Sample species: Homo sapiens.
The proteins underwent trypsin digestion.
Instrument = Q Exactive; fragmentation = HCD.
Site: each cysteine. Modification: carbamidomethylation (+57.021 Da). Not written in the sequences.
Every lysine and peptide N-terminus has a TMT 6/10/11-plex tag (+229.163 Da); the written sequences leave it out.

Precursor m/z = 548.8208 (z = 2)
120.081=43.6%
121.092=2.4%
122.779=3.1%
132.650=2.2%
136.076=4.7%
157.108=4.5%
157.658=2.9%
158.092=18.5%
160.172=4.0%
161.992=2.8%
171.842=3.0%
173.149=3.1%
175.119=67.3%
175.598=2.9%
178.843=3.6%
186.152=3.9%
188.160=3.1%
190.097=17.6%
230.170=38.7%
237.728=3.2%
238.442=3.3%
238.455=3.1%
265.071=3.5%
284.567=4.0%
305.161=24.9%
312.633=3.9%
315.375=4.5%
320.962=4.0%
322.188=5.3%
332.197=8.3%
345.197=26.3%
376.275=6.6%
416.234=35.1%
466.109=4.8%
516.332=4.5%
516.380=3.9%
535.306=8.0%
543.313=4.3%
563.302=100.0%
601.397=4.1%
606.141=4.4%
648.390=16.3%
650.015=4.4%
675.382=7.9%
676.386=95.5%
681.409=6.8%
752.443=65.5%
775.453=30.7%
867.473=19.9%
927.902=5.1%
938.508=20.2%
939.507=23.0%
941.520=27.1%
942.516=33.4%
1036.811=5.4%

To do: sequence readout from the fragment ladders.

Precursor m/z = 548.8208, charge = 2+, neutral mass = 1095.627 Da.

y ladder as read from the C-terminus, with water plus a proton (19.018) as the base:
y1 175.119: +156.101 = R
y2 322.188: +147.069 = F
y? 681.409: +359.221 = a stretch that the mass alone does not identify
y? 752.443: +71.034 = A
Spacing between the final y ion and MH+: 344.19 = D with the terminal +229.16

From the N-terminus, the b series, with one proton (1.007) as its origin:
b1 345.197: +344.190 = D with the terminal +229.16
b2 416.234: +71.037 = A
b3 563.302: +147.068 = F
b4 676.386: +113.084 = L/I
b5 775.453: +99.067 = V
Whole peptide (MH+, less water) minus the last b ion: 303.17 = a mass that would fit F + R

The matched peptide reads DAFLVFR and has a calculated mass of 1095.628 Da. The ladders do not distinguish L from I.

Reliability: very high, 99%
Labelled peaks:
ion	m/z
imm F	120.081
y_1-H2O+	157.108
y_1-NH3+	158.092
y_1+	175.119
tag ion	230.170
y_2-NH3+	305.161
y_2+	322.188
int AFL	332.197
b_1+	345.197
b_2+	416.234
y_4-H2O+	516.332
a_3+	535.306
b_3+	563.302
a_4+	648.390
b_4+	676.386
y_5+	681.409
y_6+	752.443
b_5+	775.453